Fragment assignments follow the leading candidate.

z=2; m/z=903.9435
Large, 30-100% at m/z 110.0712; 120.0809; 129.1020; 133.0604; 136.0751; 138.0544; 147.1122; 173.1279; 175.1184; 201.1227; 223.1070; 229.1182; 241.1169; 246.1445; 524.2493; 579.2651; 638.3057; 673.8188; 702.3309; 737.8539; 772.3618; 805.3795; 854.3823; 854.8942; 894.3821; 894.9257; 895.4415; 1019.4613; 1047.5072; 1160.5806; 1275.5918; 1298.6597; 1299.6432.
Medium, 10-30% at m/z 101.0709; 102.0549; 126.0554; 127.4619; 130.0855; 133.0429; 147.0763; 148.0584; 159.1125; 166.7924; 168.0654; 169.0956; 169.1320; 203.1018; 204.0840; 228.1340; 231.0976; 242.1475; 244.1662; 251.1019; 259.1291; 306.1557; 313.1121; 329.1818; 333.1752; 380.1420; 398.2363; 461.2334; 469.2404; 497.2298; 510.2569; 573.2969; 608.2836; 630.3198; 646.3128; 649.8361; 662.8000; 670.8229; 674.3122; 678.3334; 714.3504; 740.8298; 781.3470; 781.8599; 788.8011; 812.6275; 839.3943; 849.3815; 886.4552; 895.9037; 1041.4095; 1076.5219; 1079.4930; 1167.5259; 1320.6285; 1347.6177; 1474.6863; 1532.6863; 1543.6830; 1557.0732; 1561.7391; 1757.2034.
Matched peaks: y1 (133.0604) | y2 (246.1445) | y3 (333.1752) | y5 (461.2334) | b4 (579.2651) | b9 (1047.5072) | b9²⁺ (524.2493) | b10 (1160.5806) | b11 (1275.5918) | b11²⁺ (638.3057) | b12²⁺ (673.8188) | b13²⁺ (702.3309) | b14 (1474.6863) | b14²⁺ (737.8539) | b15 (1561.7391) | y2-H2O (228.1340) | y2-NH3 (229.1182) | b6-H2O (772.3618) | prec-H2O²⁺ (894.9257) | prec-NH3²⁺ (895.4415) | int(GASI) (329.1818) | int(PNSGI) (469.2404) | imm C(cam) (133.0429) | imm Y (136.0751)
Candidates, best first: {"YC[Carbamidomethyl]VRPNSGIIDAGASIN": "99%"}
Modifications: carbamidomethylation on C2 | Calculated monoisotopic mass: 1805.8730 Da | Error: -0.3 ppm | Matched intensity: 29% | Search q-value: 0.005 | Precursor neutral mass: 1805.872 Da | Termini: one end was not made by the enzyme | Order not fixed by the main ion series: Y1-R4, P5-I9

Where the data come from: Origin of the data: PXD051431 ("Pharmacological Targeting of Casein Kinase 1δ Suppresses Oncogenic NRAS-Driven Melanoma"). The sample was taken from Homo sapiens. Protease used: trypsin. Recorded with HCD fragmentation (instrument: Q Exactive).